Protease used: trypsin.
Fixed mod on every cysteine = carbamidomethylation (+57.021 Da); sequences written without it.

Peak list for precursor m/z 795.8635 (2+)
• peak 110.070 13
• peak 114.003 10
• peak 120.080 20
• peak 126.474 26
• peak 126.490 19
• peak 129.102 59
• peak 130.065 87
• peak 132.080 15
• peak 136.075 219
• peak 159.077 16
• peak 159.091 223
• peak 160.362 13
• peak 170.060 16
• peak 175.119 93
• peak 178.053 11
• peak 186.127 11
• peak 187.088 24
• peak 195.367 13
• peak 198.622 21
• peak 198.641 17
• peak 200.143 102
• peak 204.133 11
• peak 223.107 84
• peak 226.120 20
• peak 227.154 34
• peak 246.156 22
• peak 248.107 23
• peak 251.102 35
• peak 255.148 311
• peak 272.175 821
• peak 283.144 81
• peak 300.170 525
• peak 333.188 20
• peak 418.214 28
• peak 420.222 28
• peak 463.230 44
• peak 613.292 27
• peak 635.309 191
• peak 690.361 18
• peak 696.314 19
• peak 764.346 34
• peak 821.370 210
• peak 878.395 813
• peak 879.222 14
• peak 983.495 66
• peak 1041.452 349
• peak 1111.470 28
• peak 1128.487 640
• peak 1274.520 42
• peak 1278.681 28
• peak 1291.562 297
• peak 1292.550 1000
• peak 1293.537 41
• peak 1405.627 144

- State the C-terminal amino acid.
  Arginine, i.e. R.

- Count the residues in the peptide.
  It contains 14 residues.

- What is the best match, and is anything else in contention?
  WLYSYGGESQSSAR
Estimated confidence: very strong

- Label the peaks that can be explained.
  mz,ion
136.075,Imm-Y
159.077,internal SA
159.091,Imm-W
175.119,y1
223.107,internal YS-CO
246.156,y2
251.102,internal YS
272.175,a2
300.170,b2
333.188,y3
420.222,y4
463.230,b3
635.309,y6
764.346,y7
821.370,y8
878.395,y9
1041.452,y10
1111.470,y11-NH3
1128.487,y11
1274.520,y12-NH3
1291.562,y12

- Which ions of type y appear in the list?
  y1, y2, y3, y4, y6, y7, y8, y9, y10, y11 and y12.

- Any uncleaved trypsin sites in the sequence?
  Missed cleavages: none.

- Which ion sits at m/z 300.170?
  The ion observed at m/z 300.170 is b2. It represents the first 2 residues (WL), charge 1+.